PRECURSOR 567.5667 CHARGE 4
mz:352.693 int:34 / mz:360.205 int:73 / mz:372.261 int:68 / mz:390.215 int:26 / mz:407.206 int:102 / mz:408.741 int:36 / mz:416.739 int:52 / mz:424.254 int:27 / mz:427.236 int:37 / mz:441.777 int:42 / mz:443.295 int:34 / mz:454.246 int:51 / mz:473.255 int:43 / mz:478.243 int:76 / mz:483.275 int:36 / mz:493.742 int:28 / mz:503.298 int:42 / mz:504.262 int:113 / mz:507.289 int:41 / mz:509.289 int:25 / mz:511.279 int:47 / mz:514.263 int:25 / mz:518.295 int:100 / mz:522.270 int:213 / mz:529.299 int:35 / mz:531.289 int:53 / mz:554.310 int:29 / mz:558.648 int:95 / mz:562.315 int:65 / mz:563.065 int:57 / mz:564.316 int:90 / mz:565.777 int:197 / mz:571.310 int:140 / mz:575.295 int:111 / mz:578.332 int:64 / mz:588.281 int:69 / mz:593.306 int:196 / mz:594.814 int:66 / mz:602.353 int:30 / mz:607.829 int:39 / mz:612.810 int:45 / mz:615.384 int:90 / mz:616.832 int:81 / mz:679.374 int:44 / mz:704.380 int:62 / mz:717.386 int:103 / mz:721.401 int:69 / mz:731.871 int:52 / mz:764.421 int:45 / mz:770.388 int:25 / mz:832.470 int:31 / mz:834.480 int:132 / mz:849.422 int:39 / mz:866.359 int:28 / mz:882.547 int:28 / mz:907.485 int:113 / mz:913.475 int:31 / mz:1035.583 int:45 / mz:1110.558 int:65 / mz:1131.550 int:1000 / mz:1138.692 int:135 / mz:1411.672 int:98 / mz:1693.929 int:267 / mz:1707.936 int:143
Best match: YSKKATLDKPTAELKAPAHTP (prob. 90%)
Monoisotopic mass: 2266.2321 Da; Mass error: +2.5 ppm; Cleavages seen: 9 of 20; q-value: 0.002; Protein's organism: Camelus dromedarius; Order not fixed by the main ion series: Y1-K4, L7-D8, P10-E13, P17-P21
Annotation: y5+ (522.270), y6+ (593.306), y8+ (834.480), b8+ (907.485), y5-H2O+ (504.262), y6-H2O+ (575.295), b13++ (717.386), y4-H2O+ (407.206), b9++ (518.295), y12++ (616.832), y7+ (721.401), b5+ (578.332), y7-NH3+ (704.380), parent-H2O++++ (563.065), b8++ (454.246), b9+ (1035.583), b6+ (679.374), y9-H2O++ (473.255), b4+ (507.289), y12-H2O++ (607.829), y8-H2O++ (408.741), y7-NH3++ (352.693), b9-H2O++ (509.289)

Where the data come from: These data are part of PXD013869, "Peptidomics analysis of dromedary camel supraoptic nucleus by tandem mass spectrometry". Sample from Camelus dromedarius. Supraoptic nucleus extracted in aqueous 2,5-dihydroxybenzoic acid; extracts pooled by season, fractionated on C18 HPLC (HFBA) every 2 min; selected fractions analysed by nano-LC (PepMap C18, formic acid/acetonitrile) MS/MS on Bruker Impact HD with CaptiveSpray. The sample: run type: fraction series; material: supraoptic nucleus; setting: winter; extract: aqueous 2,5-dihydroxybenzoic acid extract, C18 HPLC fraction. Was there a digestion step? No, the peptides were measured without protease treatment. Spectra from impact HD.